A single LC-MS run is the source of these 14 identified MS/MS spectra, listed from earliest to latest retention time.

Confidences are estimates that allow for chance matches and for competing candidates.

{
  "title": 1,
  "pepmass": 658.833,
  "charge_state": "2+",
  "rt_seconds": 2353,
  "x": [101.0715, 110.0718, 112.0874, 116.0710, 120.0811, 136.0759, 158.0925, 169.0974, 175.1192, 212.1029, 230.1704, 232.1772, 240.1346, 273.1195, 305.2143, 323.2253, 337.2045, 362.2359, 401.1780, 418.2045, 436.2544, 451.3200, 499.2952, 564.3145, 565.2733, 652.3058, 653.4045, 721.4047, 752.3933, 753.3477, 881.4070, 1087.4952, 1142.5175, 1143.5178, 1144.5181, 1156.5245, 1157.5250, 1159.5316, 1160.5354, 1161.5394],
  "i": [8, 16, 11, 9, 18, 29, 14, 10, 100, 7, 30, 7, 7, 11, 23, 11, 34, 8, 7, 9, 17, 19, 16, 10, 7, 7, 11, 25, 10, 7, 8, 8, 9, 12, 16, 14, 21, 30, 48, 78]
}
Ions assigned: 175.1192 [y1 +R], 418.2045 [y4 +GAD], 565.2733 [y5 +F], 652.3058 [y6 +S], 753.3477 [y7 +T], 881.4070 [y8 +Q], 436.2544 [b1 +(tmtpro)-M], 564.3145 [b2 +Q], 752.3933 [b4 +TS], 158.0925 [y1-17], 273.1195 [y2-17], 401.1780 [y4-17], 101.0715 [immonium Q], 112.0874 [immonium R-17], 120.0811 [immonium F], 305.2143 [whole tag]
Top candidate: (tmtpro)-MQTSFGADR, probability 0.99
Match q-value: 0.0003

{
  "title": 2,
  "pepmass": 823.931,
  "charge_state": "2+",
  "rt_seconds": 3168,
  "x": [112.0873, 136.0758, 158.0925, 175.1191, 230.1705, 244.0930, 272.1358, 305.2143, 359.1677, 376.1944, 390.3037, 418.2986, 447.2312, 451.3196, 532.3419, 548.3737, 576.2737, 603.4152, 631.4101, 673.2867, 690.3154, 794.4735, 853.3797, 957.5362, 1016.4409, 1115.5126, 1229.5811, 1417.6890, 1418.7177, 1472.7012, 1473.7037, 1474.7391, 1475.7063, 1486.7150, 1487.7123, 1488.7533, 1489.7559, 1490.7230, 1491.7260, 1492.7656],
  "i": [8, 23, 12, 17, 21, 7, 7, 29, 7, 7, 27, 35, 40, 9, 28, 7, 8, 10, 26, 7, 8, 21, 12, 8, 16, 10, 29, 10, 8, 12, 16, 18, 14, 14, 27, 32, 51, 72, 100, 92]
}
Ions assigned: 175.1191 [y1 +R], 376.1944 [y4 +SGG], 447.2312 [y5 +A], 576.2737 [y6 +E], 690.3154 [y7 +N], 853.3797 [y8 +Y], 1016.4409 [y9 +Y], 1115.5126 [y10 +V], 418.2986 [b1 +(tmtpro)-I], 532.3419 [b2 +N], 631.4101 [b3 +V], 794.4735 [b4 +Y], 957.5362 [b5 +Y], 158.0925 [y1-17], 272.1358 [y3-17], 359.1677 [y4-17], 673.2867 [y7-17], 390.3037 [a1], 603.4152 [a3], 112.0873 [immonium R-17], 136.0758 [immonium Y], 305.2143 [whole tag]
Top candidate: (tmtpro)-INVYYNEASGGR, probability 0.99
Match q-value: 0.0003

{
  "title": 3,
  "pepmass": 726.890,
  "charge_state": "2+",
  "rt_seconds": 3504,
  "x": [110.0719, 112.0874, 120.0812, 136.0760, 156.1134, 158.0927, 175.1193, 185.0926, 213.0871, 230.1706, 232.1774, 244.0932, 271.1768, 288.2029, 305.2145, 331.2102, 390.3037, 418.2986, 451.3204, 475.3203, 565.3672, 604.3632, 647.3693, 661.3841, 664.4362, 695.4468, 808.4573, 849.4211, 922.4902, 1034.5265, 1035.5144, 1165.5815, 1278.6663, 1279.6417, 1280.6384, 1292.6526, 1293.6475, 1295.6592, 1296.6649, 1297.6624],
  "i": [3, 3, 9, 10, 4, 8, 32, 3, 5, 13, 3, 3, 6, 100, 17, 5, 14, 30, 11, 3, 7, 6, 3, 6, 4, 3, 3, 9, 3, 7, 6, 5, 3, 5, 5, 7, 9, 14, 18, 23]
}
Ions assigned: 175.1193 [y1 +R], 288.2029 [y2 +L], 849.4211 [y8], 418.2986 [b1 +(tmtpro)-L], 475.3203 [b2 +G], 604.3632 [b3 +E], 661.3841 [b4 +G], 808.4573 [b5 +F], 922.4902 [b6 +N], 1165.5815 [b9 +GAD], 1278.6663 [b10 +L], 158.0927 [y1-17], 271.1768 [y2-17], 390.3037 [a1], 244.0932 [int GEG], 112.0874 [immonium R-17], 120.0812 [immonium F], 305.2145 [whole tag]
Top candidate: (tmtpro)-LGEGFNGADLR, probability 0.99
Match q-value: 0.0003

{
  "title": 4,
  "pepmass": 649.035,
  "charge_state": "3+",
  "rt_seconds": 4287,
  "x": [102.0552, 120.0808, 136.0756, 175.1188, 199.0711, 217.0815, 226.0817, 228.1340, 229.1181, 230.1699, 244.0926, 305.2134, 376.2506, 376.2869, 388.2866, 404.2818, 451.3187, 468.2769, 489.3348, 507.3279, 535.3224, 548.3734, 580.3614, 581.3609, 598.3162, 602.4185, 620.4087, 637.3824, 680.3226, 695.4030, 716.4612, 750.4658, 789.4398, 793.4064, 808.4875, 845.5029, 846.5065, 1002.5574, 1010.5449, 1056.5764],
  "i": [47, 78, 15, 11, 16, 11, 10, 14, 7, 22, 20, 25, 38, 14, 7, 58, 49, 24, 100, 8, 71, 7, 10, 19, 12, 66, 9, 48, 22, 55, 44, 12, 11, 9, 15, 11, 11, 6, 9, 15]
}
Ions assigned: 451.3187 [y1 +K(tmtpro)], 580.3614 [y2 +E], 637.3824 [y3 +G], 750.4658 [y4 +L], 468.2769 [b1 +(tmtpro)-Y], 581.3609 [b2 +L], 695.4030 [b3 +N], 808.4875 [b4 +L], 1010.5449 [b6 +SD], 102.0552 [immonium E], 136.0756 [immonium Y], 305.2134 [whole tag]
Top candidate: (tmtpro)-YLNLSDNALGEK(tmtpro), probability 0.99
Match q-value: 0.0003

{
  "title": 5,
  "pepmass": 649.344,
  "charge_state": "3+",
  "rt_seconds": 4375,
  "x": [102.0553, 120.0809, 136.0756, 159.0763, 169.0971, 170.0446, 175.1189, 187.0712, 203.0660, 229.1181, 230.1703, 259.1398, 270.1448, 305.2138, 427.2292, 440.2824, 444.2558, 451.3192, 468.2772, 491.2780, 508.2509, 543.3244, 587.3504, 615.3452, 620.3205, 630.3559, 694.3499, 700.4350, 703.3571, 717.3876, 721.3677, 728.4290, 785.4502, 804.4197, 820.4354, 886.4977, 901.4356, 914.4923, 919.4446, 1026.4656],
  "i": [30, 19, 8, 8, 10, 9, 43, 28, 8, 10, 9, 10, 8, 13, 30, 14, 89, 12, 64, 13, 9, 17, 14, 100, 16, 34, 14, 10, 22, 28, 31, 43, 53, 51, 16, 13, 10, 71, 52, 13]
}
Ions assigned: 175.1189 [y1 +R], 444.2558 [y4 +PAT], 543.3244 [y5 +V], 630.3559 [y6 +S], 717.3876 [y7 +S], 804.4197 [y8 +S], 919.4446 [y9 +D], 468.2772 [b1 +(tmtpro)-Y], 615.3452 [b2 +F], 728.4290 [b3 +I], 785.4502 [b4 +G], 914.4923 [b5 +E], 259.1398 [y2-17], 427.2292 [y4-17], 901.4356 [y9-18], 508.2509 [y10-17^2+], 440.2824 [a1], 587.3504 [a2], 700.4350 [a3], 886.4977 [a5], 159.0763 [int GE-28], 169.0971 [int PA], 187.0712 [int GE], 203.0660 [int DS], 229.1181 [int ID], 270.1448 [int PAT], 102.0553 [immonium E], 120.0809 [immonium F], 136.0756 [immonium Y], 305.2138 [whole tag]
Top candidate: (tmtpro)-YFIGEIDSSSVPATR, probability 0.99
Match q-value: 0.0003

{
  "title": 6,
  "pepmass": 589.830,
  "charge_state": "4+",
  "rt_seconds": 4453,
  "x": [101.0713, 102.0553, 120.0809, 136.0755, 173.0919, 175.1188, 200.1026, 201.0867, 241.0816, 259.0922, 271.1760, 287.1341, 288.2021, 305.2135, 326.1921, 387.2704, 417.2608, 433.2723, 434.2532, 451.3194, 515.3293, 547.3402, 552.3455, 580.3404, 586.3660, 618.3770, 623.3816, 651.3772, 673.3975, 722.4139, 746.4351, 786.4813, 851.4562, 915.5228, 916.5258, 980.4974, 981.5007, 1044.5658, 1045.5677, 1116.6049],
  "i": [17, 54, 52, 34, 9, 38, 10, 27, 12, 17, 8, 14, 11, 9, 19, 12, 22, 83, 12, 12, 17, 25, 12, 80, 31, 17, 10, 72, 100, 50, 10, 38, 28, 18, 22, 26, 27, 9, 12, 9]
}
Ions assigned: 175.1188 [y1 +R], 417.2608 [y4^2+ +PEK(tmtpro)], 434.2532 [b1 +(tmtpro)-E], 547.3402 [b2 +L], 618.3770 [b3 +A], 746.4351 [b4 +Q], 101.0713 [immonium Q], 102.0553 [immonium E], 136.0755 [immonium Y], 305.2135 [whole tag]
Top candidate: (tmtpro)-ELAQAYEVLSDPEK(tmtpro)R, probability 0.90
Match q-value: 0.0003
Another precursor seems to contribute: (tmtpro)-QFAAEEISAQVLR [z=3] - 288.2021 [y2], 387.2704 [y3], 515.3293 [y4], 580.3404 [b2], 586.3660 [y5], 651.3772 [b3], 673.3975 [y6], 722.4139 [b4], 786.4813 [y7], 851.4562 [b5], 915.5228 [y8], 980.4974 [b6], 1044.5658 [y9]

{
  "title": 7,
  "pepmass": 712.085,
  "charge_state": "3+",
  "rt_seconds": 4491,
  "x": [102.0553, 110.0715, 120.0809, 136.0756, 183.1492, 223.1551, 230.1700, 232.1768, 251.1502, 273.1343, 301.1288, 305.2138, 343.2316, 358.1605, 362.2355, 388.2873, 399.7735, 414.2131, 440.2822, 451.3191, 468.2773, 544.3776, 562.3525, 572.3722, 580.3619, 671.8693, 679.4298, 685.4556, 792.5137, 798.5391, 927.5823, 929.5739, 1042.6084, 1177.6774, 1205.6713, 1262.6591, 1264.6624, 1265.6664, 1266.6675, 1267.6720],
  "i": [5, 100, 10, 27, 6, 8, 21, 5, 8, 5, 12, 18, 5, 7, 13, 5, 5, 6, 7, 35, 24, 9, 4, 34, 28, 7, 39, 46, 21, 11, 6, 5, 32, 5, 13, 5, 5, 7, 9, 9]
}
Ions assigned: 451.3191 [y1 +K(tmtpro)], 580.3619 [y2 +E], 679.4298 [y3 +V], 792.5137 [y4 +L], 929.5739 [y5 +H], 362.2355 [b1 +(tmtpro)-G], 572.3722 [b3 +PI], 685.4556 [b4 +L], 798.5391 [b5 +L], 927.5823 [b6 +E], 1042.6084 [b7 +D], 1205.6713 [b8 +Y], 671.8693 [b9^2+ +H], 562.3525 [y2-18], 544.3776 [a3], 1177.6774 [a8], 223.1551 [int HL-28], 251.1502 [int HL], 273.1343 [int YH-28], 301.1288 [int YH], 358.1605 [int LED], 414.2131 [int YHL], 102.0553 [immonium E], 110.0715 [immonium H], 136.0756 [immonium Y], 305.2138 [whole tag]
Top candidate: (tmtpro)-GPILLEDYHLVEK(tmtpro), probability 0.99
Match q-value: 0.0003

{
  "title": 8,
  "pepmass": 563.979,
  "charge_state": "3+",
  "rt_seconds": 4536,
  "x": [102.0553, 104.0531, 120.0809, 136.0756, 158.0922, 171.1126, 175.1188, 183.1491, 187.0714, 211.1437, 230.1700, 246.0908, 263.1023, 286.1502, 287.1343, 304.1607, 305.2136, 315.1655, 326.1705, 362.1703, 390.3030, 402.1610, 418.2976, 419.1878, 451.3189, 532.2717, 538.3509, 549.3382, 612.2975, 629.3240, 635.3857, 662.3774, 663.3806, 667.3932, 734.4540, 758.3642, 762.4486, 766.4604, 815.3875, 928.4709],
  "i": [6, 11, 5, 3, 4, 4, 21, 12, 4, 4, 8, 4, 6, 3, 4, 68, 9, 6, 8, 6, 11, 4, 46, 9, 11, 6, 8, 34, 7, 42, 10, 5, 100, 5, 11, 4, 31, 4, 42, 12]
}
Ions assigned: 175.1188 [y1 +R], 304.1607 [y2 +E], 419.1878 [y3 +D], 532.2717 [y4 +I], 629.3240 [y5 +P], 315.1655 [y5^2+], 758.3642 [y6 +E], 815.3875 [y7 +G], 928.4709 [y8 +L], 418.2976 [b1 +(tmtpro)-I], 549.3382 [b2 +M], 663.3806 [b3 +N], 762.4486 [b4 +V], 158.0922 [y1-17], 286.1502 [y2-18], 287.1343 [y2-17], 402.1610 [y3-17], 612.2975 [y5-17], 390.3030 [a1], 635.3857 [a3], 734.4540 [a4], 171.1126 [int LG], 183.1491 [int PI-28], 187.0714 [int GE], 211.1437 [int PI], 246.0908 [int MN], 326.1705 [int PID], 102.0553 [immonium E], 104.0531 [immonium M], 305.2136 [whole tag]
Top candidate: (tmtpro)-IMNVLGEPIDER, probability 0.99
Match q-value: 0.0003

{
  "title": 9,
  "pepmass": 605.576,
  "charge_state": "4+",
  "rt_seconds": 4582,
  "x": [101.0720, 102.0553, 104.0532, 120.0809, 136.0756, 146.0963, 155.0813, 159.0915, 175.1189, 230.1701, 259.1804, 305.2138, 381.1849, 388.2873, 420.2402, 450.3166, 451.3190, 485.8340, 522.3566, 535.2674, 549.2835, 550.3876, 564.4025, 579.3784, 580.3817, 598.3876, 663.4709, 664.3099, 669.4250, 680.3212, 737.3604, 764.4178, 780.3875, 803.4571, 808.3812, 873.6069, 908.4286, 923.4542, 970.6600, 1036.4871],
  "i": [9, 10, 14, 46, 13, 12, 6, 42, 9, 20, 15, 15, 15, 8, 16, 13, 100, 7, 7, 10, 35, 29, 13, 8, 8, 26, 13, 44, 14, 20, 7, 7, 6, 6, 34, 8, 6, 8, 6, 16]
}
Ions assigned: 451.3190 [y1 +K(tmtpro)], 550.3876 [y2 +V], 663.4709 [y3 +L], 873.6069 [y5 +PL], 970.6600 [y6 +P], 485.8340 [y6^2+], 420.2402 [b1 +(tmtpro)-D], 549.2835 [b2 +E], 680.3212 [b3 +M], 808.3812 [b4 +Q], 780.3875 [a4], 155.0813 [int GP], 101.0720 [immonium Q], 102.0553 [immonium E], 104.0532 [immonium M], 159.0915 [immonium W], 305.2138 [whole tag]
Top candidate: (tmtpro)-DEMQWGDEGPPPLLVK(tmtpro), probability 0.99
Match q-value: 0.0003

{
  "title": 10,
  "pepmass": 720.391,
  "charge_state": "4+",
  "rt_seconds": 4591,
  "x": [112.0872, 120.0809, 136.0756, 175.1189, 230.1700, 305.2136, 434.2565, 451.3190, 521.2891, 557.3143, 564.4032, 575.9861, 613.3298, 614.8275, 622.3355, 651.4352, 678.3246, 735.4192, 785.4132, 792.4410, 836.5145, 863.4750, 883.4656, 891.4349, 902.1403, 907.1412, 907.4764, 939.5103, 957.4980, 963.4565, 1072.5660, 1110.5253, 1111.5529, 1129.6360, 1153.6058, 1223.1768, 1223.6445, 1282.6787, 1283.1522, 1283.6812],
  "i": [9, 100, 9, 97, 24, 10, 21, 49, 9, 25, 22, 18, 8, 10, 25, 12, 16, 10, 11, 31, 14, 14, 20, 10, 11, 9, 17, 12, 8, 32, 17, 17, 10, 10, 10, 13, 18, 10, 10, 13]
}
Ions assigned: 175.1189 [y1 +R], 557.3143 [y6^2+], 614.8275 [y7^2+ +D], 863.4750 [y11^2+], 575.9861 [y11^3+], 1072.5660 [y15^2+], 434.2565 [b1 +(tmtpro)-E], 521.2891 [b2 +S], 622.3355 [b3 +T], 735.4192 [b4 +L], 792.4410 [b5 +G], 939.5103 [b6 +F], 1153.6058 [b8 +VD], 883.4656 [b13^2+], 902.1403 [b18^3+], 112.0872 [immonium R-17], 120.0809 [immonium F], 136.0756 [immonium Y], 305.2136 [whole tag]
Top candidate: (tmtpro)-ESTLGFVDLLRDDYVEK(tmtpro)DR, probability 0.99
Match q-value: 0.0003

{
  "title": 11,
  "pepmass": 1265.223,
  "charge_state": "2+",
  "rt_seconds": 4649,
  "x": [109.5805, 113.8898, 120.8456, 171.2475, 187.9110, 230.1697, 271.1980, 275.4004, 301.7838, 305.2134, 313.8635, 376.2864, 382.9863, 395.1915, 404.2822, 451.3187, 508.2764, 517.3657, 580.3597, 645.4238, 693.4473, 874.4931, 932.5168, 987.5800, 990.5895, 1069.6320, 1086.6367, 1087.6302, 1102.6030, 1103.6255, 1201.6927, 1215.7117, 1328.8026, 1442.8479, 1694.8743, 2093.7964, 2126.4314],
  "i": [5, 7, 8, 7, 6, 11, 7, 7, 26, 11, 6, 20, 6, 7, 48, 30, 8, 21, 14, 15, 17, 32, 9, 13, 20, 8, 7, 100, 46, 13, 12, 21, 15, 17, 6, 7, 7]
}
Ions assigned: 451.3187 [y1 +K(tmtpro)], 580.3597 [y2 +E], 693.4473 [y3 +L], 1087.6302 [y7], 404.2822 [b1 +(tmtpro)-V], 517.3657 [b2 +L], 645.4238 [b3 +Q], 874.4931 [b5 +ND], 987.5800 [b6 +I], 1102.6030 [b7 +D], 376.2864 [a1], 395.1915 [int PPAE], 508.2764 [int PPAEL], 305.2134 [whole tag]
Top candidate: (tmtpro)-VLQNDIDLLNPPAELEK(tmtpro), probability 0.99
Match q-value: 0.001

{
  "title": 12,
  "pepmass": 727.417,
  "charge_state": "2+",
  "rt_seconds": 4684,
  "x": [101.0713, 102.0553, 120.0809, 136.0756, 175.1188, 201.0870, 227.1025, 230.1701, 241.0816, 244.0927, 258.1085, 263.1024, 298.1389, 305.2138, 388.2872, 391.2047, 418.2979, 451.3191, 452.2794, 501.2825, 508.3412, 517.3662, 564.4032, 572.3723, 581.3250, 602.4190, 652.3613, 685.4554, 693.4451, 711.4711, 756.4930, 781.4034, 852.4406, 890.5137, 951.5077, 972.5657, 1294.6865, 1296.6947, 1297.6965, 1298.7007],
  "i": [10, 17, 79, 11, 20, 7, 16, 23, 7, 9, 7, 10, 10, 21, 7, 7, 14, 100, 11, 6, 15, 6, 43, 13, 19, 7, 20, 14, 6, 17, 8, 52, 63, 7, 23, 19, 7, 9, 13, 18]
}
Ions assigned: 175.1188 [y1 +R], 418.2979 [b1 +(tmtpro)-L], 890.5137 [b5], 102.0553 [immonium E], 120.0809 [immonium F], 305.2138 [whole tag]
Top candidate: (tmtpro)-LTLEEFLER, probability 0.90
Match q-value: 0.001

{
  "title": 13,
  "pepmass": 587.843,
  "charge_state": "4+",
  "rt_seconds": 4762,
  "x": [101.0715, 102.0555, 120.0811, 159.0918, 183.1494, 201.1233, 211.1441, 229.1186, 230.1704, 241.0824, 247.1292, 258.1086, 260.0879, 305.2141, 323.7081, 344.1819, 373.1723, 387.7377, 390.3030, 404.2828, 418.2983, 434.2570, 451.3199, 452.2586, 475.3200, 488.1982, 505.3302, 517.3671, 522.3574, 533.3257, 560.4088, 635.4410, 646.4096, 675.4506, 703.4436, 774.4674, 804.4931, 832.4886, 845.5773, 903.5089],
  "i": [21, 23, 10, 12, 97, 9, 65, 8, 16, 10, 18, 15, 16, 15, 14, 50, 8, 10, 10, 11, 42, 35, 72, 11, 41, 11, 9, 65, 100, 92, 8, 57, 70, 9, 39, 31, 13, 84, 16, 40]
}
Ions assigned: 451.3199 [y1 +K(tmtpro)], 522.3574 [y2 +A], 635.4410 [y3 +I], 845.5773 [y5 +PI], 434.2570 [b1 +(tmtpro)-E], 533.3257 [b2 +V], 646.4096 [b3 +L], 774.4674 [b4 +Q], 903.5089 [b5 +E], 505.3302 [a2], 183.1494 [int PI-28], 201.1233 [int LS], 211.1441 [int PI], 229.1186 [int DL], 258.1086 [int QE], 260.0879 [int SGD], 373.1723 [int LSGD], 101.0715 [immonium Q], 102.0555 [immonium E], 305.2141 [whole tag]
Top candidate: (tmtpro)-EVLQELSGDLDPIIAK(tmtpro), probability 0.99
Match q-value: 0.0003

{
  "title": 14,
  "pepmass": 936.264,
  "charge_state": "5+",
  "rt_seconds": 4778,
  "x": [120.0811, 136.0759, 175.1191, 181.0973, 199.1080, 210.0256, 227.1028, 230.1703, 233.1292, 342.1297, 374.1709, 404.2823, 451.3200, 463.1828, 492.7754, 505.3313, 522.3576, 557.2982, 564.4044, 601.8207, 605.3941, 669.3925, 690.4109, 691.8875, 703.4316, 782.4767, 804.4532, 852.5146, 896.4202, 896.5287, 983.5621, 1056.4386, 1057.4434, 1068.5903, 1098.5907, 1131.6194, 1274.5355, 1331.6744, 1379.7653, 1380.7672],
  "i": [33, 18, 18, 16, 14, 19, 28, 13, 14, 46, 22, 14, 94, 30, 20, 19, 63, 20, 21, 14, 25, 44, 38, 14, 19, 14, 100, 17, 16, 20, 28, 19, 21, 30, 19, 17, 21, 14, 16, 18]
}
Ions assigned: 451.3200 [y1 +K(tmtpro)], 522.3576 [y2 +A], 669.3925 [y3 +M(ox)], 782.4767 [y4 +L], 691.8875 [y9^2+], 505.3313 [b2 +(tmtpro)-SL], 690.4109 [b4 +GQ], 804.4532 [b5 +N], 1331.6744 [b10], 605.3941 [y3-64], 181.0973 [int PT-18], 199.1080 [int PT], 227.1028 [int PE], 374.1709 [int FPE], 120.0811 [immonium F]
Top candidate: (tmtpro)-SLGQNPTEAELQDM(ox)INEVDADGNGTIDFPEFLNLM(ox)AK(tmtpro), probability 0.90
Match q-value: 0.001

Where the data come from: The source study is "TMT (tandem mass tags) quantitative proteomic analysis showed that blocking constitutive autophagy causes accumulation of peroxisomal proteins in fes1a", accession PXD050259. Biological source: Arabidopsis thaliana. The study asks how autophagy contributes to acquired thermotolerance in Arabidopsis lacking the HSP70 co-chaperone FES1a. atg7 and atg7 fes1a seedlings were heat-acclimated, exposed to lethal heat stress and allowed to recover for 24 h, with unstressed seedlings as controls, in three biological replicates. Proteomes were compared by TMT quantitative proteomics. Sample details: material: seedlings; medium: MS solid medium. Proteins were proteolysed with trypsin. Acquisition: HCD on Q Exactive HF.